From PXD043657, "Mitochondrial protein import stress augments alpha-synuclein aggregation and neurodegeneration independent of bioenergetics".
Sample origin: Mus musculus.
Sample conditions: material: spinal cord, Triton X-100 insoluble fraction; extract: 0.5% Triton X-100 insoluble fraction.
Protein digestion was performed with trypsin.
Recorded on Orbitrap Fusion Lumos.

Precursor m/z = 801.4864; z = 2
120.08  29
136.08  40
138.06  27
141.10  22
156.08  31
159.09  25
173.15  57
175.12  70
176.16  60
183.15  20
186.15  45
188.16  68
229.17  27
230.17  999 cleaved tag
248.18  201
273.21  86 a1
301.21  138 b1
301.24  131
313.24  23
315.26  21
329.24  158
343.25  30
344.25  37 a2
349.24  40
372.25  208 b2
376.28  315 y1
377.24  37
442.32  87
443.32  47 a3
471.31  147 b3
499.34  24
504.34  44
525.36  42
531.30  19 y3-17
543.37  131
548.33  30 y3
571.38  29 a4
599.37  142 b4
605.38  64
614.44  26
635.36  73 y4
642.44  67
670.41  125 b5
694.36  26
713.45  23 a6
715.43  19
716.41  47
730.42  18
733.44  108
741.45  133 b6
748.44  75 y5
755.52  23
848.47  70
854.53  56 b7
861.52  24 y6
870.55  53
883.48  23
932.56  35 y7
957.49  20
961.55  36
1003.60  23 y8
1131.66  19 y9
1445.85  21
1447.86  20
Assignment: (tmt)-AAVQAAILSGDK(tmt) (0.99)
Molecular formula: C65[13C]8H126N16[15N]2O21 | Backbone bonds with an ion: 10 of 11 | Measured neutral mass: 1600.958 Da